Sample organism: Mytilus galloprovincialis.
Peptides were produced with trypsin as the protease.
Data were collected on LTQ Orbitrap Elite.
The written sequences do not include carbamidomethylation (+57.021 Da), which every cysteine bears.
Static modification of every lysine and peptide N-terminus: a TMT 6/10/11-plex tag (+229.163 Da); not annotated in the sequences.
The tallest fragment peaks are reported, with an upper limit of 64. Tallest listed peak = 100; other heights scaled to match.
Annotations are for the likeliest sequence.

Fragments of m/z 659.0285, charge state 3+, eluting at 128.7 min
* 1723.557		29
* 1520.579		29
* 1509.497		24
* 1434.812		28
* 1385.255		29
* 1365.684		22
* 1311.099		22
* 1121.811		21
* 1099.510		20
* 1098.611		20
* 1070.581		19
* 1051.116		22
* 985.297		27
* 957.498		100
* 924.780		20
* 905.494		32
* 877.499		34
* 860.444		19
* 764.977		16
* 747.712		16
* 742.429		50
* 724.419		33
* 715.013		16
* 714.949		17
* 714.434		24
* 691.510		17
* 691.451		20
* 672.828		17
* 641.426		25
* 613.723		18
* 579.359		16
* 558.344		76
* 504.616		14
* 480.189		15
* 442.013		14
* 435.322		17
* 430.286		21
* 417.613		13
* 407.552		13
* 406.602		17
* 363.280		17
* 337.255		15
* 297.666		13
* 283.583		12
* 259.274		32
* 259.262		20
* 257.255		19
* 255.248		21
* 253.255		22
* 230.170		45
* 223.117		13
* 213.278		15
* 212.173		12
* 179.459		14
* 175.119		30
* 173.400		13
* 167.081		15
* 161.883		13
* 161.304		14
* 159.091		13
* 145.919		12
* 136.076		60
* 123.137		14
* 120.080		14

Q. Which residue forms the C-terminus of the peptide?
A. It is arginine (R).

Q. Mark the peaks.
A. 175.12 [y1 +R] | 860.44 [y7] | 957.50 [y8 +P] | 1070.58 [y9 +I] | 430.29 [b2 +IS] | 558.34 [b3 +Q] | 742.43 [b5 +PS] | 905.49 [b6 +Y] | 724.42 [b5-H2O] | 1098.61 [b8-NH3] | 714.43 [a5] | 877.50 [a6] | 136.08 [imm Y] | 230.17 [cleaved tag]

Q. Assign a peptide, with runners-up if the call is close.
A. {"ISQPSYIPTEQDVLR": "99%"}

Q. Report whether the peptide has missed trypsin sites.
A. The peptide contains none.

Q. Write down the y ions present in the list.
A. y1, y7, y8 and y9.

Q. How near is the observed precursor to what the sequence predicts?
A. The m/z calculates to 659.0281, so the error is +0.6 ppm.